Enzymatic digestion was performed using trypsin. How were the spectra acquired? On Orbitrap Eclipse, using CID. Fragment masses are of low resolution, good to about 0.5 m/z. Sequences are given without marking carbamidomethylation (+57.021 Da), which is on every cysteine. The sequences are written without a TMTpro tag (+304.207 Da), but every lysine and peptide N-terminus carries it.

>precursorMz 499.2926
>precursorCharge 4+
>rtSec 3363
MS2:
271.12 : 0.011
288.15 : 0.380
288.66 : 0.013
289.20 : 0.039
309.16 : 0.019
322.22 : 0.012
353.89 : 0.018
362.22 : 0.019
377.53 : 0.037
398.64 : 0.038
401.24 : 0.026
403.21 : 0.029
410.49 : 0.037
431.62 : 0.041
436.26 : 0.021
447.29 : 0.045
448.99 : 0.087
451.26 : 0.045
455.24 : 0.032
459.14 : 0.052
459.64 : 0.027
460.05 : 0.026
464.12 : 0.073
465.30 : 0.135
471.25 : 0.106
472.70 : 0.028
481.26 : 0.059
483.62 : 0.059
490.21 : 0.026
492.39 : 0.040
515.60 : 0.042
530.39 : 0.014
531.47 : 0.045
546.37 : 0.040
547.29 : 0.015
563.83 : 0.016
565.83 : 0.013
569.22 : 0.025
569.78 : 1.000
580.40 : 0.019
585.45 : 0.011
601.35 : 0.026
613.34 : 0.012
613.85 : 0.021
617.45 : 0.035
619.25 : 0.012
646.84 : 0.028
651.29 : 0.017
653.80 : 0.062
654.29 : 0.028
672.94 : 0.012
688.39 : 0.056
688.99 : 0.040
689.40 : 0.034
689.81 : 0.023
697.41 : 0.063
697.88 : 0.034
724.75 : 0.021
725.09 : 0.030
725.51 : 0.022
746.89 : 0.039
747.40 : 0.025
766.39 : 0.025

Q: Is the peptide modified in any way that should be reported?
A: Negative.

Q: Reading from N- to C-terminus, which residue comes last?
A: R, that is, arginine.

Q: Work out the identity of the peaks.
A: {"y2 +IR": 288.15, "y3 +D": 403.21, "y5 +VV": 601.35, "b2 +AA": 447.29, "b3 +V": 546.37, "b4 +A": 617.45, "b11^3": 465.30, "b14^3 +VVD": 569.78, "b3+i": 547.29}

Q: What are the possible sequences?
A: AAVAAHRPDVTVVDIR (prob. 0.99)

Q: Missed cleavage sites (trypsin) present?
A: None were missed.

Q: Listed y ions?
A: y2, y3 and y5.